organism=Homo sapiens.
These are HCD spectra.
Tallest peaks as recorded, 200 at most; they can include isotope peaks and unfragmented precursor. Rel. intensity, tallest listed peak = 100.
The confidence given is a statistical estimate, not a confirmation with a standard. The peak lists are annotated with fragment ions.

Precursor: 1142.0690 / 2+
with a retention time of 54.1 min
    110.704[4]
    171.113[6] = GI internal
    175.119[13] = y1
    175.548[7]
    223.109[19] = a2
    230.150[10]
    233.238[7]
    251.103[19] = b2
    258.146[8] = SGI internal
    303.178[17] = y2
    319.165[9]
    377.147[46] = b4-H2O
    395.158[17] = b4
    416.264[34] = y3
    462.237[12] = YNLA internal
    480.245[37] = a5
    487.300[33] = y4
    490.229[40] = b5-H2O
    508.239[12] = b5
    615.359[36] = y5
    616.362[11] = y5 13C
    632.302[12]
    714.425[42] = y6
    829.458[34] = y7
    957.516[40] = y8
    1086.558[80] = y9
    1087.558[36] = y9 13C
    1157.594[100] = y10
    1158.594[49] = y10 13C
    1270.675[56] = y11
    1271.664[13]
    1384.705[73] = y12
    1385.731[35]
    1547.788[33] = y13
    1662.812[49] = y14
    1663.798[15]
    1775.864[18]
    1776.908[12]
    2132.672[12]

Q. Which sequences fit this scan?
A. SYSGIIDYNLAEQDVQALQR
Match confidence: near certain, 99%

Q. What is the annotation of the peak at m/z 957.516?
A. Identity of m/z 957.516: y8 - the last 8 residues (QDVQALQR), charge 1+.

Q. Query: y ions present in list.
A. y1, y2, y3, y4, y5, y6, y7, y8, y9, y10, y11, y12, y13 and y14.

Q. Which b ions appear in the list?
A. b2, b4 and b5.